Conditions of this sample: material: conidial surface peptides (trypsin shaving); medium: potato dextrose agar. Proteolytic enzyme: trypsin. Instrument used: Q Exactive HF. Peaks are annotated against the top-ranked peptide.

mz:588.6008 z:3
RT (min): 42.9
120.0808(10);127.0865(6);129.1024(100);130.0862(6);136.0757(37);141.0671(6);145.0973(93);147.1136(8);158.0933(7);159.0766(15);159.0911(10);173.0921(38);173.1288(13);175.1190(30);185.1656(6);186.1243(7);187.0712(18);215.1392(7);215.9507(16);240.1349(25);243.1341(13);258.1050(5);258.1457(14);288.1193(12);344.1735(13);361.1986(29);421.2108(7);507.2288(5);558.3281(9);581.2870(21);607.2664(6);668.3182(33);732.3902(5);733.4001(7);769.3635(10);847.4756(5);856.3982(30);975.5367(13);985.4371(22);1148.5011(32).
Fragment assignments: 136.0757 immonium Y; 145.0973 a2+; 158.0933 y1-NH3+; 159.0766 internal AD-CO; 159.0911 immonium W; 173.0921 b2+; 175.1190 y1+; 187.0712 internal AD; 240.1349 internal EK-H2O; 258.1457 internal EK; 288.1193 b3+; 344.1735 y2-NH3+; 361.1986 y2+; 421.2108 internal EKY; 581.2870 y4+; 668.3182 y5+; 769.3635 y6+; 856.3982 y7+; 985.4371 y8+; 1148.5011 y9+
Possible identities:
- TADAEKYESTSGYWR (0.99)
Mods: none
Formula: C77H110N20O28
Theoretical neutral mass: 1762.7798 Da
Error: +0.4 ppm
Intensity explained: 66%
Bonds covered: 10 of 14
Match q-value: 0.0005
From protein: Alpha-1,2-mannosidase family protein, putative (AFUA_1G10790, Q4WT26)
Residues: 515-529
Measured neutral mass: 1762.781 Da
Order not shown by the fragments: T1-A2, A4-K6, G12-Y13